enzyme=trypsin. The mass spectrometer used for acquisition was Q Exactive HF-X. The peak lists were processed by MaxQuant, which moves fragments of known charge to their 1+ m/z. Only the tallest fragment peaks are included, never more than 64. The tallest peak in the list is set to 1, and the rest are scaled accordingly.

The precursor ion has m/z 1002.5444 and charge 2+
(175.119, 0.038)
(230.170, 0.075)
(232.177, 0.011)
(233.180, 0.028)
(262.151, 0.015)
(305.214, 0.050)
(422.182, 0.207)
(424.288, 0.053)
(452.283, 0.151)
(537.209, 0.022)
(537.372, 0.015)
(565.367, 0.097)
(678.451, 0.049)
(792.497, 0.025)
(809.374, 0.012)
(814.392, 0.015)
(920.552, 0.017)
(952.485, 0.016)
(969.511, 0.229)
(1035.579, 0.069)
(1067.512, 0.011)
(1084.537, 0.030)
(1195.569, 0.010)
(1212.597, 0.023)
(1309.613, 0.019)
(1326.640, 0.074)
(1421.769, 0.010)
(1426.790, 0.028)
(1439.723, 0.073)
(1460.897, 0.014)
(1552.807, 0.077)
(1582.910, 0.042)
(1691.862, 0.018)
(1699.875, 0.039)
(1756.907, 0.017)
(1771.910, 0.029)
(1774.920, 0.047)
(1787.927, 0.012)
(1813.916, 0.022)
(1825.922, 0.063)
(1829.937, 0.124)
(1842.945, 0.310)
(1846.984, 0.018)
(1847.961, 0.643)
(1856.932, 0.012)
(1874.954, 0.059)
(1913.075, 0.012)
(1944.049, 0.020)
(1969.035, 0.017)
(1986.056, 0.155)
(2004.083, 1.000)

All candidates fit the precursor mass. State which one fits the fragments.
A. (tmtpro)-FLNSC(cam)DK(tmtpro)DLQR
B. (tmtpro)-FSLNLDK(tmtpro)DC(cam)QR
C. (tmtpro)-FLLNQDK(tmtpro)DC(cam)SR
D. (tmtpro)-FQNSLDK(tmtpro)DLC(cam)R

C fits best. Matched b and y ion counts: 6 for A, 4 for B, 17 for C and 4 for D.

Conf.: high
Assignments: 2004.083 [parent], 969.511 [y5], 422.182 [y3], 452.283 [b1], 565.367 [b2], 1552.807 [y10], 1326.640 [y8], 1439.723 [y9], 1035.579 [b6], 424.288 [a1], 305.214 [cleaved tag], 678.451 [b3], 1582.910 [b8], 175.119 [y1], 1084.537 [y6], 792.497 [b4], 1212.597 [y7], 537.209 [y4], 1309.613 [y8-NH3], 920.552 [b5], 952.485 [y5-NH3], 262.151 [y2], 537.372 [a2], 1067.512 [y6-NH3], 1195.569 [y7-NH3]